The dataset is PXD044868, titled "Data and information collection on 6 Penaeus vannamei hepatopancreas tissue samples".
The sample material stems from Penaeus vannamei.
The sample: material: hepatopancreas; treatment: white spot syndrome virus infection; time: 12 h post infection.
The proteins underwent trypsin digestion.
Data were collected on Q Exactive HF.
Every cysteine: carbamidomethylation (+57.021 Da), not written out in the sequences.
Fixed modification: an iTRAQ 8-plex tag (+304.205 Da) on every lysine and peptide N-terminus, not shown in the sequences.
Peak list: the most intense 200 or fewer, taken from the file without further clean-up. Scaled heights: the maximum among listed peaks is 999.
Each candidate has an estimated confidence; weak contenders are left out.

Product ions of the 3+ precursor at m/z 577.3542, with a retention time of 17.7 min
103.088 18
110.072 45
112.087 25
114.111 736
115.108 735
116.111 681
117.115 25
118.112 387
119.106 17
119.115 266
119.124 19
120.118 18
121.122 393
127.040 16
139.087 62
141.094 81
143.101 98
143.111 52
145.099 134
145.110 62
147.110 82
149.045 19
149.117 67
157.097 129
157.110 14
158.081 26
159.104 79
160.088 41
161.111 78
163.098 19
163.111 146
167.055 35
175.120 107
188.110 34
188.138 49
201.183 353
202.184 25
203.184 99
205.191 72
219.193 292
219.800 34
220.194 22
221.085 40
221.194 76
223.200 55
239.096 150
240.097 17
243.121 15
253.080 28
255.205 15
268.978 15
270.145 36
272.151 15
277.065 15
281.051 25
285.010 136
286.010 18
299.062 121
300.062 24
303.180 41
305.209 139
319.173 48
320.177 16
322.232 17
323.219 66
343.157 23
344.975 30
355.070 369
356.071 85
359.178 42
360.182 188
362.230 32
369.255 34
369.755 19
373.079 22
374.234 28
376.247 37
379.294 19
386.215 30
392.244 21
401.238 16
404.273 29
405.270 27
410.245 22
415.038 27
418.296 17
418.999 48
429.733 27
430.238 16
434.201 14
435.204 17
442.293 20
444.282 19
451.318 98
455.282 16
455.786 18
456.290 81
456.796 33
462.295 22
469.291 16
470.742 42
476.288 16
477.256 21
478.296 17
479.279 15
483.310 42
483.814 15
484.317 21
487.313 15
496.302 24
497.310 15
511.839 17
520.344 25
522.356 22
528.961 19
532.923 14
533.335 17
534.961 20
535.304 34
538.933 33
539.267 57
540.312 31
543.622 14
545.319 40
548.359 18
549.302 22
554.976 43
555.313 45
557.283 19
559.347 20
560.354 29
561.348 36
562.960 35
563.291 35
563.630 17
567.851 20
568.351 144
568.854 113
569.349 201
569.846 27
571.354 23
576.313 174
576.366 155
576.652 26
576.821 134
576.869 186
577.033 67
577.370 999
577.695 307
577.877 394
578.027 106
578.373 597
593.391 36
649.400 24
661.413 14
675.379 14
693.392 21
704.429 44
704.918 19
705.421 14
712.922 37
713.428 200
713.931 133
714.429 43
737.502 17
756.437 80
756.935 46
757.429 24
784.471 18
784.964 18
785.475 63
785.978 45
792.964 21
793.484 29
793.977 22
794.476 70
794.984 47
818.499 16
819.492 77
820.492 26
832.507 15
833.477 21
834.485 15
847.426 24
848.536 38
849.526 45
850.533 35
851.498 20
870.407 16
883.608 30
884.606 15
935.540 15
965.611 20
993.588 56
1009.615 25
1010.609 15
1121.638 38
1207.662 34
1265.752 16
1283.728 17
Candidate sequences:
1) SSKPEAAK (confidence 90%)
Formula: C55[13C]21H132N19[15N]3O22
Precursor error: -5.5 ppm
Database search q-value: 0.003
Protein: Putative ribosome-binding protein 1-like isoform X11 (C7M84_012482, A0A423UA04)
Measured neutral mass: 1729.041 Da
Residues whose order the peaks leave open: P4-E5
Fragment ions: 114.111 is reporter ion; 115.108 is reporter ion; 116.111 is reporter ion; 117.115 is reporter ion; 118.112 is reporter ion; 119.106 is reporter ion; 119.115 is reporter ion; 120.118 is reporter ion; 121.122 is reporter ion; 392.244 is b1+; 401.238 is y5-H2O++; 410.245 is y5++; 451.318 is y1+; 456.290 is b3++; 456.796 is b3++ isotope; 479.279 is b2+; 496.302 is b4-NH3++; 522.356 is y2+; 569.349 is b5++; 569.846 is b5++ isotope; 571.354 is p-H2O+++; 593.391 is y3+; 704.429 is y4-H2O+; 819.492 is y5+; 820.492 is y5+ isotope